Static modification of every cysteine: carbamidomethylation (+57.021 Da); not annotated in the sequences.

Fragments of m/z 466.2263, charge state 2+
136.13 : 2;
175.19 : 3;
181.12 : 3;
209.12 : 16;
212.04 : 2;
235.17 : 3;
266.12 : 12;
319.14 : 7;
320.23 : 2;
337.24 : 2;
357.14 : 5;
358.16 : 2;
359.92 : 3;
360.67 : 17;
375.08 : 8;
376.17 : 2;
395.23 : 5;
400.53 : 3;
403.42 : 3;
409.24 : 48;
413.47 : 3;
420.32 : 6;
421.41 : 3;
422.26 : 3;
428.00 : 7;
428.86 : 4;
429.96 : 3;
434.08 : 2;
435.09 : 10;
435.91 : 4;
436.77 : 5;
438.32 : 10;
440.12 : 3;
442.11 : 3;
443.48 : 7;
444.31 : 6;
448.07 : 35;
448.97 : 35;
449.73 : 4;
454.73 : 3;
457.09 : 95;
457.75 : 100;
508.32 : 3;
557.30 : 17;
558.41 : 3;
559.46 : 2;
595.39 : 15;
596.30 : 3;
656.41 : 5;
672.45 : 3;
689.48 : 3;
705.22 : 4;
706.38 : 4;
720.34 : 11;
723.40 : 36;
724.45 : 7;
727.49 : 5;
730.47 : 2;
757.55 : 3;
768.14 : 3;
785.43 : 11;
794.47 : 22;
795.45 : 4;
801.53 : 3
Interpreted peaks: 136.13 (Y immonium) | 212.04 (b2) | 357.14 (b3-H2O) | 360.67 (y5²⁺) | 375.08 (b3) | 376.17 (b3 13C) | 409.24 (y6²⁺) | 420.32 (y3) | 457.09 (precursor-H2O²⁺) | 557.30 (y4) | 558.41 (y4 13C) | 720.34 (y5) | 785.43 (b6)
Possible identities:
* NPYHCLK (0.99)
Mods: only the fixed ones | Elemental formula: C41H62N12O11S | Mass error: -0.1 ppm | Bond coverage: 5 of 6 | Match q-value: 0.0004 | Protein match: NADH dehydrogenase-like protein YutJ (yutJ, O32117) | Position in protein: 37-43 | Protein's organism: Bacillus subtilis | Stretches of unproven order: C5-L6

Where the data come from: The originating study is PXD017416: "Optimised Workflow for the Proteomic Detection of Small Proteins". Sample species: Bacillus subtilis subsp. subtilis str. 168. Sample details: strain: 168 trp+; material: cells; extract: trypsin digest; method: LTQ Orbitrap Elite, CID. Protein cleavage by trypsin. Fragmentation | CID. Expect fragment mass errors of up to 0.5 m/z.